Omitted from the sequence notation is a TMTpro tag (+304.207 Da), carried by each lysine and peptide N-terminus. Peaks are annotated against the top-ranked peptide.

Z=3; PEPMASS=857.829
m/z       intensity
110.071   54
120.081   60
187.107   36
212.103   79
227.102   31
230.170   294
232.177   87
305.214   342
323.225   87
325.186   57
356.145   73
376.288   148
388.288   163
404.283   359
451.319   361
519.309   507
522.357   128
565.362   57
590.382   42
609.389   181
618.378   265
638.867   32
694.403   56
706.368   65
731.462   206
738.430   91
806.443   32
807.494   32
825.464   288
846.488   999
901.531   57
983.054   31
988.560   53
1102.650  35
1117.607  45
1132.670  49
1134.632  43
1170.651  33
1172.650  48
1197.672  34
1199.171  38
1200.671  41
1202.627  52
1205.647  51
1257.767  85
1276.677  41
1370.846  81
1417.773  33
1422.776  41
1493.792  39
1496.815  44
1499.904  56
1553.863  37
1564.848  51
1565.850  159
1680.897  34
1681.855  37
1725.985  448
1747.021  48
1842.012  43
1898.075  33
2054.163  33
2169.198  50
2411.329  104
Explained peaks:
227.102 → internal PE
305.214 → tag ion
356.145 → internal PEE
376.288 → a(1)
404.283 → b(1)
451.319 → y(1)
519.309 → b(2)
522.357 → y(2)
590.382 → a(3)
609.389 → y(3)
618.378 → b(3)
731.462 → b(4)
738.430 → y(4)
825.464 → y(5)
846.488 → b(5)
901.531 → internal PEELK
988.560 → internal PEELKS
1257.767 → y(6)
1370.846 → y(7)
1499.904 → y(8)
1725.985 → y(10)
1747.021 → b(10)
Match: VDVLDPEELKSESAK, probability 99%
Chemical formula: C95[13C]21H194N20[15N]6O37; Calculated monoisotopic mass: 2570.4625 Da; Intensity explained: 66%; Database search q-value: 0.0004; Order not shown by the fragments: P6-E7

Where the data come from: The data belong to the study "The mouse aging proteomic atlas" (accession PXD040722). Species: Mus musculus. The sample: strain: C57BL/6J; genotype: wild type; mixed in run: ages 6, 15, 24 and 30 months. Protease for the digest: trypsin. Instrument of acquisition: Orbitrap Fusion Lumos.